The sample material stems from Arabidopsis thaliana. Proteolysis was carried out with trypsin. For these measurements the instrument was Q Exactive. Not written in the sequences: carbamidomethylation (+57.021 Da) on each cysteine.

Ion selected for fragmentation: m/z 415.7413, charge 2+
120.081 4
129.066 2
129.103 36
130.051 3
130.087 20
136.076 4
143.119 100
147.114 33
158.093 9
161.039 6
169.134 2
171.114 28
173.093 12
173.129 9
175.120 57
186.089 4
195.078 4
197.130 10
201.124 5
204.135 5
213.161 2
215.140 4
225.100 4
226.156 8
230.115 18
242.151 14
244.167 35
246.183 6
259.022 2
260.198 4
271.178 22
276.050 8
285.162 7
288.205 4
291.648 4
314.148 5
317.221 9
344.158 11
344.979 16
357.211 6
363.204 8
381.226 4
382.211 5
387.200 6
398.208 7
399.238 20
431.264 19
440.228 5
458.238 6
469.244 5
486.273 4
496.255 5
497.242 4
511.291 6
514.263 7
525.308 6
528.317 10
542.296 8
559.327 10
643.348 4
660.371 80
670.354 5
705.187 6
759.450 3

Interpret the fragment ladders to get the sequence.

A precursor at m/z 415.7413 with charge 2+ means a neutral mass of 829.468 Da.

Reading the y ions from the C-terminus, with water plus a proton (19.018) as the start:
y1 147.114: +128.096 = K
y2 246.183: +99.069 = V
y3 317.221: +71.038 = A
y4 431.264: +114.043 = N
y5 559.327: +128.063 = Q
y6 660.371: +101.044 = T
Last y ion to whole peptide (MH+): 170.10 = possibly A + V, or G + L/I

b ions read from the N-terminal end; the starting point is a proton (1.007):
b2 171.114: +170.107 = possibly A + V, or G + L/I
b 514.263: +343.149 = a gap that this step does not resolve
Remainder from the last b ion to MH+ minus water: 298.20 = a gap that this step does not resolve

These singly charged ions give only part of the sequence: <170.107>TQNAVK.

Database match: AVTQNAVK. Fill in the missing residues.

- AV: calculated 170.106, observed 170.107
The peptide's calculated mass is 829.466 Da.

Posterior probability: 0.99
Labelled peaks: a(2) (143.119); y(6) (660.371); y(1)-18 (129.103); a(3) (244.167); y(1) (147.114); b(2) (171.114); y(1)-17 (130.087); y(4) (431.264); int TQ (230.115); int TQN (344.158); y(5) (559.327); int VT-28 (173.129); int NA-28 (158.093); y(3) (317.221); y(5)-17 (542.296); b(5) (514.263); y(2) (246.183); b(5)-18 (496.255); int QNA (314.148); b(4)-18 (382.211); int VT (201.124); int NA (186.089); y(6)-17 (643.348); b(5)-17 (497.242); a(5) (486.273)